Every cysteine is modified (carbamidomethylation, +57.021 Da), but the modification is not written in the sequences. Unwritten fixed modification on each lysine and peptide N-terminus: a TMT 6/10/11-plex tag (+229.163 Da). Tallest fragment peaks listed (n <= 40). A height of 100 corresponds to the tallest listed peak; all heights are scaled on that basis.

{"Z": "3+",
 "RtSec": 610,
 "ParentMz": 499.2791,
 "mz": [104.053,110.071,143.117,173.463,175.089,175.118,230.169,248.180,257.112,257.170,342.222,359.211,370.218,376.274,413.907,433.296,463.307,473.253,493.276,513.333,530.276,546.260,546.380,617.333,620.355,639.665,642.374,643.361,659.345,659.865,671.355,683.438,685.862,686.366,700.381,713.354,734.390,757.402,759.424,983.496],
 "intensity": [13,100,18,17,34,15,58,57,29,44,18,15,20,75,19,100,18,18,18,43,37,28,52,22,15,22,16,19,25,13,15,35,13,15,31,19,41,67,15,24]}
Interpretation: ENGLGGPEHK (prob. 99%)
Formula: C59[13C]8H108N16[15N]2O20
Theoretical neutral mass: 1494.8196 Da
Error: -2.8 ppm
Cleavages seen: 9 of 9
From protein: AB hydrolase-1 domain-containing protein (CTHT_0007740, G0RYS6)
Location: 194-203
Protein's organism: Chaetomium thermophilum
Neutral mass: 1494.815 Da
Order taken from the database: none
Ion assignments:
ion	m/z
Imm-H	110.071
whole tag	230.169
y2^2	257.170
b1	359.211
y4^2	370.218
y1	376.274
b2	473.253
precursor-18^3	493.276
y2	513.333
b3	530.276
y3	642.374
b4	643.361
b5	700.381
b6	757.402
b8	983.496

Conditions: Origin (species): Thermochaetoides thermophila. Recorded for this sample: strain: CGMCC 3.17990; material: mycelium; medium: CCM medium; time: 3 days growth; temperature: 30, 50 and 55 °C mixed in one TMT set; fraction: 7. Proteolytic enzyme: trypsin. Instrument: Q Exactive Plus, HCD.